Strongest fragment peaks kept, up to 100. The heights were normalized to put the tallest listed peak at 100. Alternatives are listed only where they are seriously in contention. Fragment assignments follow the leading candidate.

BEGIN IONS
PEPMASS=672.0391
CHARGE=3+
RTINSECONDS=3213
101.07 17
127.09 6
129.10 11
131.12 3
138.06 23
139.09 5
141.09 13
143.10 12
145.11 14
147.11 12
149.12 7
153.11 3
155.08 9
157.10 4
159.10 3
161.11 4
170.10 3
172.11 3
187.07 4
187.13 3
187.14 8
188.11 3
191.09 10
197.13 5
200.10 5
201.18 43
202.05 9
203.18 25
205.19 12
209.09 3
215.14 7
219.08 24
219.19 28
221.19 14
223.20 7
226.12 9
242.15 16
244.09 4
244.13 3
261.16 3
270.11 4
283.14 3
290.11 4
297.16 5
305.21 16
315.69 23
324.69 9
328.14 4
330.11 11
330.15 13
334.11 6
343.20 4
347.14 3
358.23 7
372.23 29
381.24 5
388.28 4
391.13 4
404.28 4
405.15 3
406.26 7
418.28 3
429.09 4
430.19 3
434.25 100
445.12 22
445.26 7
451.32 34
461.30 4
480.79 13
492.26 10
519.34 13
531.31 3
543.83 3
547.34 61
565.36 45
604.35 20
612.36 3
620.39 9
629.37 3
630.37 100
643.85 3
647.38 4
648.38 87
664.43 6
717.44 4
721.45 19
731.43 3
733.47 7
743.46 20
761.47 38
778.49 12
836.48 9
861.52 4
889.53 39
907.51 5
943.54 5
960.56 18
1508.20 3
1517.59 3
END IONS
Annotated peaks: {"y1 +K(+304.21)": 451.32, "y2 +N": 565.36, "y3 +V": 664.43, "y4 +G": 721.45, "y5 +D": 836.48, "y6 +A": 907.51, "b1 +(+304.21)-E": 434.25, "b2 +L": 547.34, "b3 +T": 648.38, "b4 +L": 761.47, "b5 +Q": 889.53, "b6 +A": 960.56, "b3-H2O": 630.37, "b4-H2O": 743.46, "b6-NH3": 943.54, "a1": 406.26, "a2": 519.34, "a3": 620.39, "a4": 733.47, "a5": 861.52, "internal-GV-CO": 129.10, "internal-GV": 157.10, "internal-QA-CO": 172.11, "internal-AD": 187.07, "internal-LT-CO": 187.14, "internal-AM(+15.99)-CO": 191.09, "internal-LT-H2O": 197.13, "internal-QA": 200.10, "internal-LT": 215.14, "internal-AM(+15.99)": 219.08, "internal-LQ": 242.15, "internal-ADG": 244.09, "internal-AM(+15.99)A": 290.11, "internal-M(+15.99)AD": 334.11, "internal-TLQ": 343.20, "internal-QAM(+15.99)": 347.14, "internal-M(+15.99)ADG": 391.13, "internal-AM(+15.99)AD": 405.15, "imm. Q": 101.07, "whole tag": 305.21}
Top hit: (+304.21)-ELTLQAM(+15.99)ADGVNK(+304.21)
Reliability: confident
Mods: an iTRAQ 8-plex tag on the N-terminus, oxidation on M7 and an iTRAQ 8-plex tag on K13
Formula: C72[13C]14H148N22[15N]2O28S
Monoisotopic mass: 2013.1026 Da
Share of listed intensity explained: 60%
Bond coverage: 12 of 12
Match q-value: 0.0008

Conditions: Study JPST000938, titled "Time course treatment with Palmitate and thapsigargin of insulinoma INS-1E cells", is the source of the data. This sample is of Rattus rattus origin. Experimental condition: material: INS-1E insulinoma cells; strain: INS-1E. Proteolysis: trypsin. Precursors were fragmented using HCD; instrument: LTQ Orbitrap Velos.